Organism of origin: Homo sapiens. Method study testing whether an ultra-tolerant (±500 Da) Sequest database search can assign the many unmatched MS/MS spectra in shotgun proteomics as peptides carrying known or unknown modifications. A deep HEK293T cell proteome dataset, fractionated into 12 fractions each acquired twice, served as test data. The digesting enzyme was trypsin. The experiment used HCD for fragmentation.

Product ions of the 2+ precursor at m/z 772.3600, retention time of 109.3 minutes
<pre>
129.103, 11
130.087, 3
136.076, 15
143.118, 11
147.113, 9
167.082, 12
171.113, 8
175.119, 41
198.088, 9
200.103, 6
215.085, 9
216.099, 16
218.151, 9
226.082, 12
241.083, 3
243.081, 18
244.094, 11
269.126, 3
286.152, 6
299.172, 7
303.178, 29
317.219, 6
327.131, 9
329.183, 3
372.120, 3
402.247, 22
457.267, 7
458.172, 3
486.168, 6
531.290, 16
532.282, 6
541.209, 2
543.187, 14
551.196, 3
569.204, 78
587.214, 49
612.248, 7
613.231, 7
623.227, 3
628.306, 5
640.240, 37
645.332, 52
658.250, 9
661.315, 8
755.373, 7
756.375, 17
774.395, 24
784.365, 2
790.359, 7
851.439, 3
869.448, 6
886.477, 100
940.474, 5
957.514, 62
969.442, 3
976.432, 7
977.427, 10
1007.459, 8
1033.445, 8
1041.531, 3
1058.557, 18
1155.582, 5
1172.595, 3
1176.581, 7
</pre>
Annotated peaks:
175.119  y1
198.088  int(NT-H2O)
215.085  a2
216.099  int(NT)
226.082  int(EN-H2O)
243.081  b2
244.094  int(EN)
286.152  y2-NH3
303.178  y2
372.120  b3
402.247  y3
458.172  a4
486.168  b4
531.290  y4
569.204  b5-H2O
587.214  b5
628.306  y5-NH3
640.240  b6-H2O
645.332  y5
658.250  b6
869.448  y7-NH3
886.477  y7
957.514  y8
1041.531  y9-NH3
1058.557  y9
1155.582  y10-NH3
1172.595  y10
Peptide call: (pyro)-QMENTALQNEVQR (very likely, 90%)
Modifications: cyclisation to pyroglutamate on the N-terminus
Share of listed intensity explained: 69%
Backbone bonds with an ion: 10 of 12
Source protein: Thyroid receptor-interacting protein 11 (TRIP11, Q15643)
Protein positions: 1557-1569
Organism: Homo sapiens
Precursor neutral mass: 1542.705 Da